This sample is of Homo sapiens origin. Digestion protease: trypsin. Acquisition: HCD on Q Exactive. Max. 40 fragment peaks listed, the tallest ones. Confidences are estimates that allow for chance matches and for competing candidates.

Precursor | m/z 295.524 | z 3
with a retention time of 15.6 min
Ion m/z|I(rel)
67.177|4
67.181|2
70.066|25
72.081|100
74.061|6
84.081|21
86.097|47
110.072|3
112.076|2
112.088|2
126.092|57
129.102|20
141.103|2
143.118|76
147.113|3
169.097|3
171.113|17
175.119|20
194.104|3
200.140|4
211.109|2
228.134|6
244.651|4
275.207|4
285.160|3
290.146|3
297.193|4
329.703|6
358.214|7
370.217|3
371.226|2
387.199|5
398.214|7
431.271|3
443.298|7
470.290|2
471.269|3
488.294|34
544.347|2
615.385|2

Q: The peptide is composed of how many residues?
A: Length: 9 residues.

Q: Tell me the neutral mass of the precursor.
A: By the relation M = (m/z − 1.00728) × 3, M is 883.550 Da.

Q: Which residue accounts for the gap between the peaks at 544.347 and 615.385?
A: A residue mass of 71.037, that of alanine (A), matches the observed gap of 71.038.

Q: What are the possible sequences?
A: VAVATPAKK
Conf.: 99%

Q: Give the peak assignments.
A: {"Imm-P": 70.066, "Imm-V": 72.081, "y1^2": 74.061, "Imm-K-NH3": 84.081, "y1-H2O": 129.102, "internal-PA-CO": 141.103, "a2": 143.118, "y1": 147.113, "internal-PA": 169.097, "b2": 171.113, "internal-AK": 200.140, "y2": 275.207, "internal-PAK": 297.193, "y4": 443.298, "y5": 544.347, "y6": 615.385}

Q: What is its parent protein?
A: Nucleolin (NCL, P19338), residues 72 to 80.

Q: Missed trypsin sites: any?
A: It contains 1, located after K8.

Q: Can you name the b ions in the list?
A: b2.

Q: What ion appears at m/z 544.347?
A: m/z 544.347 is y5: the last 5 residues (TPAKK), charge 1+.